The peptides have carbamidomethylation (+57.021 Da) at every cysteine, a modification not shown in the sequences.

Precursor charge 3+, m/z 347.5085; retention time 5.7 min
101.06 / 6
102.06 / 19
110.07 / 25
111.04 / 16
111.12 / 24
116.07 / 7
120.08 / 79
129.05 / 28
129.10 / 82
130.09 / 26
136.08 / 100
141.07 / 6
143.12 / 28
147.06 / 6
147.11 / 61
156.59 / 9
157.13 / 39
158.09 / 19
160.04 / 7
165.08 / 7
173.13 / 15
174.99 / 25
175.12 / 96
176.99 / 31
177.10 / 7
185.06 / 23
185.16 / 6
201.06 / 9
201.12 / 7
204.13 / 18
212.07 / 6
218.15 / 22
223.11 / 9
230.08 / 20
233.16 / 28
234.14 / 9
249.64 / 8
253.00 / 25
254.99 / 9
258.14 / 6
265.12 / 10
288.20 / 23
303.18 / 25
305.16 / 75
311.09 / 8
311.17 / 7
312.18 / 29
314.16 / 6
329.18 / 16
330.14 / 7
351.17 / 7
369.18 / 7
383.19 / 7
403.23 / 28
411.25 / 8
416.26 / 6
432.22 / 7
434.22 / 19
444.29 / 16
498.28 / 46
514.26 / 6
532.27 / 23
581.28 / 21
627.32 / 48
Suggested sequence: DNAIESVHR (almost certain)
Monoisotopic mass: 1039.5047 Da | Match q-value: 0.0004
Marked peaks:
m/z 102.06: imm E
m/z 110.07: imm H
m/z 156.59: y2++
m/z 158.09: y1-NH3
m/z 175.12: y1
m/z 212.07: b2-H2O
m/z 230.08: b2
m/z 249.64: y4++
m/z 305.16: y5-H2O++
m/z 312.18: y2
m/z 314.16: y5++
m/z 411.25: y3
m/z 498.28: y4
m/z 627.32: y5

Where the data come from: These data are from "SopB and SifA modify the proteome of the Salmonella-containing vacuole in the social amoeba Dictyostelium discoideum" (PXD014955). Organisms in this study: Dictyostelium discoideum and Salmonella enterica subsp. enterica serovar Typhimurium str. 14028S. The proteins underwent trypsin digestion. Precursors were fragmented using HCD; instrument: Q Exactive.